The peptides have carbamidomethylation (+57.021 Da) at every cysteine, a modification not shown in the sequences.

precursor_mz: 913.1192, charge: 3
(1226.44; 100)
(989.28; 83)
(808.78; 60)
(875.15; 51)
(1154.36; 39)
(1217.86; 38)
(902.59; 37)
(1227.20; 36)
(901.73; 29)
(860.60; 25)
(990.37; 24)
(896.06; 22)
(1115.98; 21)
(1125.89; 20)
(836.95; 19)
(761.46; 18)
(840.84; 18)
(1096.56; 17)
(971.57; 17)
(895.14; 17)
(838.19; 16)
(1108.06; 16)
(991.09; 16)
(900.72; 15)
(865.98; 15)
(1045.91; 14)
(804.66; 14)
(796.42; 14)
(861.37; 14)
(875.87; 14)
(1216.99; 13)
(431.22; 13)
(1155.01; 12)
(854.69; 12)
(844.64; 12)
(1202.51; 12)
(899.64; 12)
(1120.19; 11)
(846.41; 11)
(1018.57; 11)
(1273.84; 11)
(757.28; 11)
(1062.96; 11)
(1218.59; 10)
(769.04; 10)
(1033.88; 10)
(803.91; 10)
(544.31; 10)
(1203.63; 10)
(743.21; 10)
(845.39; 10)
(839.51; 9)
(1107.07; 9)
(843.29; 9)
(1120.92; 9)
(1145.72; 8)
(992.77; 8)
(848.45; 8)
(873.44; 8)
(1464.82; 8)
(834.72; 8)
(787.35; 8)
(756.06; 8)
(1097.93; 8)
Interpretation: SAQPYTLGVTLADFGNLSDDQLQQR
Assignment confidence: 99%
Runners-up: none in contention
Molecular formula: C118H185N33O42; Calculated monoisotopic mass: 2736.3355 Da; Precursor mass error: +0.1 ppm; Share of listed intensity explained: 41%; Backbone bonds with an ion: 12 of 24; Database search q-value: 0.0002; Protein: Cytosol aminopeptidase domain-containing protein (KP509_25G052500, A0A8T2RS95); Residues: 126-150; Measured neutral mass: 2736.336 Da
Annotated peaks:
431.22 y3+
544.31 y4+
761.46 b7+ or b15++
787.35 y6+
803.91 y14++
860.60 y15++
875.15 b17++
902.59 y7+
971.57 y8-H2O+
989.28 y18++ or y8+
1018.57 b10+
1033.88 b20++
1045.91 y19++
1097.93 b21++
1154.36 b22++
1202.51 b12+
1203.63 b12+ isotope
1226.44 y22++
1464.82 b14+

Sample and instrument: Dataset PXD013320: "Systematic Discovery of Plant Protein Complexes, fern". The biological source of the sample is Ceratopteris richardii. Experimental condition: run type: fraction series; material: frond extract; extract: native extract, size exclusion chromatography. Proteins were proteolysed with trypsin. Spectra were acquired on Orbitrap Fusion. Fragments were measured at unit resolution, so match them within 0.5 m/z.